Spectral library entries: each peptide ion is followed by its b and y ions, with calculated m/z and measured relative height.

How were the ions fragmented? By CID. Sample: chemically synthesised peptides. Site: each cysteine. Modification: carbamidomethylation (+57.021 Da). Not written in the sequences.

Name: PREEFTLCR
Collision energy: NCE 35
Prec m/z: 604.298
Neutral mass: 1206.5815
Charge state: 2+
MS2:
- 954.435; 999 = y7
- 696.350; 934 = y5
- 512.246; 584 = b4
- 873.446; 559 = b7
- 825.392; 418 = y6
- 549.281; 401 = y4
- 555.772; 345 = y8^2+
- 254.161; 294 = b2
- 1033.477; 246 = b8
- 760.362; 200 = b6
- 659.315; 176 = b5
- 383.204; 159 = b3
- 448.234; 140 = y3
- 517.242; 119 = b8^2+
- 335.150; 115 = y2
- 175.119; 108 = y1
- 275.144; 81 = y4^2+
- 437.227; 41 = b7^2+
- 380.685; 30 = b6^2+
- 413.200; 28 = y6^2+
- 330.161; 24 = b5^2+
- 1110.536; 11 = y8

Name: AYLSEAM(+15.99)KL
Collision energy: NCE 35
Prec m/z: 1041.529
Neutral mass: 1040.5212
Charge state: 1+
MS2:
- 910.434; 999 = b8
- 782.339; 691 = b7
- 694.344; 611 = y6
- 478.269; 443 = y4
- 635.304; 435 = b6
- 807.428; 402 = y7
- 607.312; 261 = y5
- 435.224; 252 = b4
- 564.266; 235 = b5
- 407.232; 160 = y3
- 970.491; 30 = y8
- 348.192; 5 = b3

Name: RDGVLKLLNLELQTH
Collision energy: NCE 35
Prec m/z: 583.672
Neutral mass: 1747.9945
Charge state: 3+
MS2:
- 627.310; 999 = y5
- 854.437; 982 = y7
- 448.290; 940 = b8^2+
- 797.470; 886 = b14^2+
- 541.309; 866 = b5
- 740.394; 778 = y6
- 669.404; 753 = b6
- 498.267; 570 = y4
- 746.946; 559 = b13^2+
- 391.748; 534 = b7^2+
- 967.521; 378 = y8
- 561.853; 350 = b10^2+
- 782.488; 309 = b7
- 257.124; 254 = y2
- 505.311; 248 = b9^2+
- 428.225; 241 = b4
- 682.917; 176 = b12^2+
- 626.375; 174 = b11^2+
- 739.440; 152 = y13^2+
- 895.572; 123 = b8
- 1080.605; 93 = y9
- 385.183; 89 = y3
- 272.135; 80 = b2
- 604.854; 67 = y10^2+
- 1009.615; 47 = b9
- 484.264; 39 = y8^2+
- 710.930; 37 = y12^2+
- 1122.699; 36 = b10
- 796.954; 32 = y14^2+
- 661.396; 30 = y11^2+
- 427.722; 29 = y7^2+
- 329.157; 23 = b3
- 370.701; 21 = y6^2+
- 335.206; 20 = b6^2+
- 1251.742; 20 = b11
- 1364.826; 12 = b12
- 1208.700; 8 = y10
- 271.158; 7 = b5^2+
- 193.095; 7 = y3^2+
- 249.637; 3 = y4^2+
- 1321.784; 3 = y11
- 314.158; 2 = y5^2+
- 1420.852; 1 = y12
- 165.082; 1 = b3^2+

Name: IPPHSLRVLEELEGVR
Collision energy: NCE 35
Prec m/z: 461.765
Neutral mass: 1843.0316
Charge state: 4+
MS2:
- 636.359; 999 = b11^2+
- 577.656; 658 = y15^3+
- 331.209; 430 = y3
- 545.306; 419 = y14^3+
- 692.901; 294 = b12^2+
- 505.284; 213 = b13^3+
- 571.838; 207 = b10^2+
- 424.575; 135 = b11^3+
- 175.119; 60 = y1
- 287.171; 52 = y5^2+
- 573.336; 47 = y5
- 211.144; 36 = b2
- 381.561; 25 = b10^3+
- 524.291; 19 = b14^3+
- 507.316; 19 = b9^2+
- 274.187; 19 = y2
- 450.774; 18 = b8^2+
- 230.629; 17 = y4^2+
- 445.256; 16 = b4
- 702.378; 15 = y6
- 267.829; 13 = b7^3+
- 532.288; 13 = b5
- 522.290; 10 = y9^2+
- 757.422; 9 = b13^2+
- 223.132; 9 = b4^2+
- 600.341; 8 = y10^2+
- 323.190; 7 = b6^2+
- 512.955; 7 = y13^3+
- 416.214; 5 = y7^2+
- 351.693; 5 = y6^2+
- 166.108; 5 = y3^2+
- 266.648; 4 = b5^2+
- 467.268; 4 = y12^3+
- 656.883; 4 = y11^2+
- 557.314; 3 = b15^3+
- 338.547; 3 = b9^3+
- 645.372; 3 = b6
- 438.258; 3 = y11^3+
- 768.928; 3 = y13^2+
- 308.197; 2 = b3
- 1013.625; 2 = b9
- 900.541; 1 = b8
- 831.421; 1 = y7
- 835.467; 1 = b15^2+
- 801.473; 1 = b7
- 1271.711; 1 = b11
- 137.597; 1 = y2^2+
- 944.505; 1 = y8

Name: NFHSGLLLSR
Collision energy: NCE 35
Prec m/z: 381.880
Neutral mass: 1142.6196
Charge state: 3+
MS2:
- 375.235; 999 = y3
- 262.119; 842 = b2
- 262.151; 842 = y2
- 441.745; 738 = b8^2+
- 441.761; 738 = y8^2+
- 656.315; 360 = b6
- 244.663; 344 = y4^2+
- 488.319; 288 = y4
- 769.399; 220 = b7
- 188.121; 178 = y3^2+
- 328.661; 135 = b6^2+
- 515.296; 127 = y9^2+
- 373.232; 56 = y7^2+
- 658.425; 39 = y6
- 175.119; 29 = y1
- 543.231; 27 = b5
- 301.205; 22 = y5^2+
- 485.261; 15 = b9^2+
- 329.716; 15 = y6^2+
- 272.119; 13 = b5^2+
- 399.178; 12 = b3
- 486.210; 12 = b4
- 385.203; 11 = b7^2+
- 200.092; 6 = b3^2+
- 601.403; 3 = y5
- 243.608; 3 = b4^2+
- 745.457; 1 = y7
- 882.483; 1 = b8
- 882.516; 1 = y8

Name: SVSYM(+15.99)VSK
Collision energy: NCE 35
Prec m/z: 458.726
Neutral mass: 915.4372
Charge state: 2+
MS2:
- 730.344; 999 = y6
- 187.108; 228 = b2
- 643.312; 50 = y5
- 365.676; 26 = y6^2+
- 274.140; 26 = b3
- 770.339; 16 = b7
- 683.307; 16 = b6
- 234.145; 16 = y2
- 480.249; 12 = y4
- 333.213; 10 = y3
- 147.113; 8 = y1
- 415.210; 5 = y7^2+
- 584.238; 4 = b5
- 437.203; 2 = b4
- 829.412; 1 = y7

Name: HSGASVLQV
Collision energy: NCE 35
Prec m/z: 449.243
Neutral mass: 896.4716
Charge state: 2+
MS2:
- 326.674; 999 = b7^2+
- 390.704; 834 = b8^2+
- 539.257; 490 = b6
- 652.341; 405 = b7
- 780.400; 294 = b8
- 440.189; 253 = b5
- 246.145; 174 = y2
- 359.229; 103 = y3
- 270.132; 18 = b6^2+
- 353.157; 12 = b4
- 545.329; 10 = y5
- 458.297; 7 = y4
- 225.098; 4 = b2
- 673.388; 3 = y7
- 282.120; 1 = b3
- 616.366; 1 = y6
- 177.082; 1 = b4^2+
- 760.420; 1 = y8

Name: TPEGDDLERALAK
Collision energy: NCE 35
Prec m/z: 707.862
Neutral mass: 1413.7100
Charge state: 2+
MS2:
- 657.338; 999 = y12^2+
- 544.291; 679 = y10^2+
- 608.812; 627 = y11^2+
- 915.526; 625 = y8
- 1197.575; 597 = b11
- 1087.574; 576 = y10
- 800.499; 531 = y7
- 599.291; 495 = b11^2+
- 1268.612; 488 = b12
- 558.372; 388 = y5
- 634.810; 376 = b12^2+
- 500.199; 356 = b5
- 615.226; 346 = b6
- 542.749; 311 = b10^2+
- 687.415; 275 = y6
- 1216.617; 188 = y11
- 1084.491; 185 = b10
- 857.352; 144 = b8
- 1013.453; 142 = b9
- 402.271; 138 = y4
- 1030.553; 98 = y9
- 328.150; 97 = b3
- 218.150; 93 = y2
- 458.267; 67 = y8^2+
- 331.234; 53 = y3
- 507.230; 51 = b9^2+
- 728.310; 33 = b7
- 385.172; 30 = b4
- 199.108; 21 = b2
- 515.780; 21 = y9^2+
- 344.211; 9 = y6^2+
- 1313.670; 8 = y12

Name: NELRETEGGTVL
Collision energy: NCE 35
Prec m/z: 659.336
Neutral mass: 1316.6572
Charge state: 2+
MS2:
- 593.789; 999 = b11^2+
- 544.254; 446 = b10^2+
- 1087.501; 400 = b10
- 872.411; 307 = b7
- 642.321; 192 = b5
- 743.368; 134 = b6
- 513.278; 119 = b4
- 986.454; 108 = b9
- 1074.579; 97 = y10
- 231.170; 95 = y2
- 446.261; 82 = y5
- 961.495; 78 = y9
- 357.177; 65 = b3
- 929.432; 63 = b8
- 244.093; 45 = b2
- 805.394; 40 = y8
- 1186.570; 35 = b11
- 602.314; 24 = y11^2+
- 332.218; 19 = y3
- 676.351; 19 = y7
- 537.793; 19 = y10^2+
- 493.731; 18 = b9^2+
- 389.239; 12 = y4
- 465.220; 10 = b8^2+
- 436.709; 9 = b7^2+
- 372.188; 4 = b6^2+
- 481.251; 3 = y9^2+
- 1203.622; 1 = y11

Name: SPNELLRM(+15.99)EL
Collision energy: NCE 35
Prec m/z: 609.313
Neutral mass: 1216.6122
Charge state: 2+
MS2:
- 543.766; 999 = b9^2+
- 564.281; 430 = y4
- 677.365; 344 = y5
- 790.449; 247 = y6
- 565.797; 204 = y9^2+
- 810.447; 170 = b7
- 541.262; 167 = b5
- 654.346; 164 = b6
- 428.178; 147 = b4
- 919.492; 96 = y7
- 1033.535; 93 = y8
- 957.482; 92 = b8
- 408.180; 84 = y3
- 479.245; 81 = b8^2+
- 517.271; 65 = y8^2+
- 1086.525; 29 = b9
- 185.092; 22 = b2
- 261.145; 15 = y2
- 299.135; 12 = b3
- 339.186; 11 = y5^2+
- 405.727; 11 = b7^2+
- 460.250; 8 = y7^2+
- 1130.587; 3 = y9